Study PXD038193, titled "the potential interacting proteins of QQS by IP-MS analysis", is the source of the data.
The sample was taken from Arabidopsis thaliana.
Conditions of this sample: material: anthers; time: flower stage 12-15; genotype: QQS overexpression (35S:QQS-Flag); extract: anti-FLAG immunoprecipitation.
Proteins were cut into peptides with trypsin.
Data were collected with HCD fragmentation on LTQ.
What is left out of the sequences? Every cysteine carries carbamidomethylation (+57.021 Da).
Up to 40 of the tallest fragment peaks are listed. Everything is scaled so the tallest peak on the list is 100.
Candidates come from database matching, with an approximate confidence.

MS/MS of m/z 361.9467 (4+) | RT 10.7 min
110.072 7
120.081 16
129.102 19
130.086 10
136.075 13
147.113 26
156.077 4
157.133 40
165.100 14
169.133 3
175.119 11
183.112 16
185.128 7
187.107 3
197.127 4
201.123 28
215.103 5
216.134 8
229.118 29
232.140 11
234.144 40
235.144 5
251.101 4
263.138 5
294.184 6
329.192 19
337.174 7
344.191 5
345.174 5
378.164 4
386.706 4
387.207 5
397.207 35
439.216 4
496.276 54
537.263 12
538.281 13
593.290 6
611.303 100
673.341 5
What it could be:
- LEHGVHVVSGTPGR | 90%
Molecular formula: C62H101N21O19 | Precursor error: -0.4 ppm | Neutral mass: 1443.758 Da
Matched peaks:
175.119	y1 +R
232.140	y2 +G
329.192	y3 +P
165.100	y3++
673.341	b6
337.174	b6++
386.706	b7++ +V
345.174	VSGT internal
110.072	Imm-H